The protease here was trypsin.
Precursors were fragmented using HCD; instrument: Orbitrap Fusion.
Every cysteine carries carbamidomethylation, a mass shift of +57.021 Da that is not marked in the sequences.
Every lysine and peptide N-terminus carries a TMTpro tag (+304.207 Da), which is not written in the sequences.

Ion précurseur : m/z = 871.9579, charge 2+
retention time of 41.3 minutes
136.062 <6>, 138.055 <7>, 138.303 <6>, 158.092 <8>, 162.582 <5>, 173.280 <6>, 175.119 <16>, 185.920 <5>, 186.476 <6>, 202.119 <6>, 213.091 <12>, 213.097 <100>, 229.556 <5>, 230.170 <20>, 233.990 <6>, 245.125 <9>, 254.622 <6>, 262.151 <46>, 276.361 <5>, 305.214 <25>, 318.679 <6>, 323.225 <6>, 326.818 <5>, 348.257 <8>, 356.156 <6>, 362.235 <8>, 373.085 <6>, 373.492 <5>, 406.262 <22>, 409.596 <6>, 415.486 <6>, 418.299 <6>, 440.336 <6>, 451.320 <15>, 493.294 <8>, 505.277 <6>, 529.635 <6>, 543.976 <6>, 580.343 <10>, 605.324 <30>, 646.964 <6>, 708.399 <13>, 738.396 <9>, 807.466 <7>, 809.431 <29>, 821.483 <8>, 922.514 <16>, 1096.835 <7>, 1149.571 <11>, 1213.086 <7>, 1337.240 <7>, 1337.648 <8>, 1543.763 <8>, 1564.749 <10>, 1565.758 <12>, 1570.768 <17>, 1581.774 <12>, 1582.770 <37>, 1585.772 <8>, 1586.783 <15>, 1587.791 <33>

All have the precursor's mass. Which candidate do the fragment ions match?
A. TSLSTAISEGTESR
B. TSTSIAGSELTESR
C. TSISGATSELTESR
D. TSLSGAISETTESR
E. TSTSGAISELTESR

Candidate E: TSTSGAISELTESR.

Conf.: very strong
Fragment ions: 158.092 (y1-NH3), 175.119 (y1), 245.125 (y2-NH3), 262.151 (y2), 305.214 (tag ion), 406.262 (b1), 493.294 (b2), 605.324 (y5), 738.396 (b5), 809.431 (b6), 922.514 (b7), 1149.571 (y11), 1337.648 (y13)